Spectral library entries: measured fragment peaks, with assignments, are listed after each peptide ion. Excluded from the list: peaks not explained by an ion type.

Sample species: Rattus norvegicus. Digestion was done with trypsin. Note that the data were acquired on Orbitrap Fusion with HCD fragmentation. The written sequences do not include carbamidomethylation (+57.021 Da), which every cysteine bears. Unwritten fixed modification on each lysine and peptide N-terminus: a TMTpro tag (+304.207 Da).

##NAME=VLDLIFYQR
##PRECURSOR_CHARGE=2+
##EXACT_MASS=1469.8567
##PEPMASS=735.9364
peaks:
* 839.479 -- 1000 y6+
* 120.081 -- 636 imm(F)
* 632.395 -- 560 b3+
* 175.119 -- 529 y1+
* 305.214 -- 505 intact tag
* 745.479 -- 395 b4+
* 136.076 -- 335 imm(Y)
* 404.283 -- 331 b1+
* 376.288 -- 214 a1+
* 858.561 -- 172 b5+
* 449.215 -- 147 y3-NH3+
* 1067.587 -- 144 y8+
* 286.151 -- 137 y2-NH3+
* 596.283 -- 136 y4-NH3+
* 517.367 -- 128 b2+
* 420.242 -- 127 y6++
* 613.310 -- 120 y4+
* 342.203 -- 87 LDL internal
How sure: 99%

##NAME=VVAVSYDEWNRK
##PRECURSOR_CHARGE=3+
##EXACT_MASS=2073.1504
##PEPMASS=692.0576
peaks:
* 404.283 -- 1000 b1+
* 305.214 -- 637 intact tag
* 451.320 -- 615 y1+
* 574.389 -- 564 b3+
* 376.288 -- 519 a1+
* 503.351 -- 460 b2+
* 518.797 -- 327 y5++
* 673.457 -- 263 b4+
* 1401.710 -- 247 y8+
* 159.092 -- 237 imm(W)
* 1036.586 -- 215 y5+
* 136.076 -- 194 imm(Y)
* 1571.814 -- 181 y10+
* 1670.882 -- 176 y11+
* 760.489 -- 141 b5+
* 835.944 -- 140 y11++
* 1038.586 -- 130 b7+
* 704.436 -- 120 y3-NH3+
How sure: 99%